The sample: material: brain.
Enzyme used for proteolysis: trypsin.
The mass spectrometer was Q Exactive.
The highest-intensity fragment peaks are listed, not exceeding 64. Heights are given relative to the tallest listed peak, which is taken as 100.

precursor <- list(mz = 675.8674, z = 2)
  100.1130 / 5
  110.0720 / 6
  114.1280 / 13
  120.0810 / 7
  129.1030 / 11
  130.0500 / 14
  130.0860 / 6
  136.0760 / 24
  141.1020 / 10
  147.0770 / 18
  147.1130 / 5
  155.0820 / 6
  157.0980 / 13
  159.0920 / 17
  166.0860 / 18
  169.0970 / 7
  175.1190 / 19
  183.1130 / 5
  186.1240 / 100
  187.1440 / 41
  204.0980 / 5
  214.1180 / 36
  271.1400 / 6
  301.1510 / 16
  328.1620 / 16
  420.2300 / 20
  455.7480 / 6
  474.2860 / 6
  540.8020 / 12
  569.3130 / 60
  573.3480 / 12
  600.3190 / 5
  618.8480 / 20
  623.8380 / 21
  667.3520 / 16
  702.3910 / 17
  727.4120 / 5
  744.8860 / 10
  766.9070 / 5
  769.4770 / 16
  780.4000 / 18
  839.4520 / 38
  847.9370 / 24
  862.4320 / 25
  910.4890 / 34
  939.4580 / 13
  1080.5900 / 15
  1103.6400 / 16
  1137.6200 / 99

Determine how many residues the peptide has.
12 amino acid residues.

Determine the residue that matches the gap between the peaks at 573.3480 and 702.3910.
The two peaks differ by 129.0430; this matches glutamate (E), residue mass 129.0426.

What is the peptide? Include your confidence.
NVGGLAHEVLWR [0.99]

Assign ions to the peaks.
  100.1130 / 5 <?>
  110.0720 / 6 <immonium H>
  114.1280 / 13 <?>
  120.0810 / 7 <?>
  129.1030 / 11 <int(VG-28)>
  130.0500 / 14 <?>
  130.0860 / 6 <?>
  136.0760 / 24 <?>
  141.1020 / 10 <?>
  147.0770 / 18 <?>
  147.1130 / 5 <?>
  155.0820 / 6 <?>
  157.0980 / 13 <int(VG)>
  159.0920 / 17 <immonium W>
  166.0860 / 18 <?>
  169.0970 / 7 <?>
  175.1190 / 19 <y1>
  183.1130 / 5 <?>
  186.1240 / 100 <a2>
  187.1440 / 41 <?>
  204.0980 / 5 <?>
  214.1180 / 36 <b2>
  271.1400 / 6 <b3>
  301.1510 / 16 <?>
  328.1620 / 16 <b4>
  420.2300 / 20 <y6^2>
  455.7480 / 6 <y7^2>
  474.2860 / 6 <y3>
  540.8020 / 12 <y9^2>
  569.3130 / 60 <y10^2>
  573.3480 / 12 <y4>
  600.3190 / 5 <?>
  618.8480 / 20 <y11^2>
  623.8380 / 21 <?>
  667.3520 / 16 <precursor-17^2>
  702.3910 / 17 <y5>
  727.4120 / 5 <?>
  744.8860 / 10 <?>
  766.9070 / 5 <?>
  769.4770 / 16 <?>
  780.4000 / 18 <?>
  839.4520 / 38 <y6>
  847.9370 / 24 <?>
  862.4320 / 25 <?>
  910.4890 / 34 <y7>
  939.4580 / 13 <?>
  1080.5900 / 15 <y9>
  1103.6400 / 16 <?>
  1137.6200 / 99 <y10>